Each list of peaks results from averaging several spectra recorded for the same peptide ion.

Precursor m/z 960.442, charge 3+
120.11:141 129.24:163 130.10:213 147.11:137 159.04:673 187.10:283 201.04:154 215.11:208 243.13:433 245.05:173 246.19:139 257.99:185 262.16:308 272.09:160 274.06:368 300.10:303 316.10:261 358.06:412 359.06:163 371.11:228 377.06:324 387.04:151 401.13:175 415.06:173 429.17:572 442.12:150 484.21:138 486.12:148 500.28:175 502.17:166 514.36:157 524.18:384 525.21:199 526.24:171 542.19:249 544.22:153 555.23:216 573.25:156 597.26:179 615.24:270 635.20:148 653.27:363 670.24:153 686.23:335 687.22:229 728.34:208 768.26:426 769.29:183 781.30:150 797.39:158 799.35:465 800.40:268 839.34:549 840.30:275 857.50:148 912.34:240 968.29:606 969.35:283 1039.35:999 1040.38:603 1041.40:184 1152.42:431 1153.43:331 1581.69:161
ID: IEDAIDAAISWLDAN(deam)QLAEADEFDDK
ID confidence: 75%
Alternatives: IEDAIDAAISWLDANQ(deam)LAEADEFDDK (20%)
Assigned peaks for the first candidate: 147.11 -> y1+ +K; 262.16 -> y2+ +D; 377.06 -> y3+ +D; 524.18 -> y4+ +F; 653.27 -> y5+ +E; 768.26 -> y6+ +D; 839.34 -> y7+ +A; 968.29 -> y8+ +E; 1039.35 -> y9+ +A; 1152.42 -> y10+ +L; 243.13 -> b2+ +IE; 358.06 -> b3+ +D; 429.17 -> b4+ +A; 542.19 -> b5+ +I; 728.34 -> b7+ +DA; 799.35 -> b8+ +A; 912.34 -> b9+ +I; 500.28 -> b10++ +S; 130.10 -> y1-NH3+; 245.05 -> y2-NH3+; 635.20 -> y5-H2O+; 781.30 -> b8-H2O+; 215.11 -> a2+; 401.13 -> a4+; 1581.69 -> y14+ or b15-H2O+; 120.11 -> imm F; 159.04 -> imm W; 769.29 -> y6+ isotope; 840.30 -> y7+ isotope; 969.35 -> y8+ isotope; 1040.38 -> y9+ isotope; 1153.43 -> y10+ isotope

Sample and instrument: Sample from Zea mays. The spectra were recorded with HCD fragmentation. Expect fragment mass errors of up to 0.5 m/z.